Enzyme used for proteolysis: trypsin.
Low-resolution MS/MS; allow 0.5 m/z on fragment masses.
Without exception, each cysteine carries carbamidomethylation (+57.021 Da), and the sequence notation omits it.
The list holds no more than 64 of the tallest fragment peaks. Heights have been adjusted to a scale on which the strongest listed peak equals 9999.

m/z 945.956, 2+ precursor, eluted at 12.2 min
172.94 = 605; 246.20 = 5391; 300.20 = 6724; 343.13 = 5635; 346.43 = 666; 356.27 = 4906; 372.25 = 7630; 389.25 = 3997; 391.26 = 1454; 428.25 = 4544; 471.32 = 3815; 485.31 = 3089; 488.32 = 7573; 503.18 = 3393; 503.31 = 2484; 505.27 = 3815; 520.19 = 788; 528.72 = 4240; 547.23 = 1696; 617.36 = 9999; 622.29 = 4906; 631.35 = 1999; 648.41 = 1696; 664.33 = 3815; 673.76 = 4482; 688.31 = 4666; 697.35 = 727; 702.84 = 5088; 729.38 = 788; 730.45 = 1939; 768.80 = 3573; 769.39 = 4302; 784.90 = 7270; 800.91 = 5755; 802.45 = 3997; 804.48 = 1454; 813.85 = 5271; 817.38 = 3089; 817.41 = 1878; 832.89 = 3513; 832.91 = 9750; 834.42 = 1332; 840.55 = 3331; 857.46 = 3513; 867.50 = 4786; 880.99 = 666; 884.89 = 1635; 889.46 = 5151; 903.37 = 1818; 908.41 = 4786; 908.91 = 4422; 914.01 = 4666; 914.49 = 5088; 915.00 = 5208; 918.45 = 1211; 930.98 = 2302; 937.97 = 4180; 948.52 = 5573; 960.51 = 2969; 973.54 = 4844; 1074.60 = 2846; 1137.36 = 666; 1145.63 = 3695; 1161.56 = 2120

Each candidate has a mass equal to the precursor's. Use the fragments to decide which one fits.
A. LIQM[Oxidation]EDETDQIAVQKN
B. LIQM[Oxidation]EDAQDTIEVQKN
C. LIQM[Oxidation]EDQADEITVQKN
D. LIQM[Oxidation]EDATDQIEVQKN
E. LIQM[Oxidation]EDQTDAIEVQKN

Choice D (LIQM[Oxidation]EDATDQIEVQKN). Number of matched b and y ions: 9 for A, 12 for B, 8 for C, 14 for D and 10 for E.

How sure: firm
Marked peaks:
389.25	y3+
485.31	b4-NH3+
488.32	y4+
617.36	y5+
631.35	b5+
729.38	b6-NH3+
730.45	y6+
768.80	y13++
817.38	b7+
832.91	y14++
889.46	y15++
918.45	b8+
973.54	y8+
1074.60	y9+
1145.63	y10+
1161.56	b10+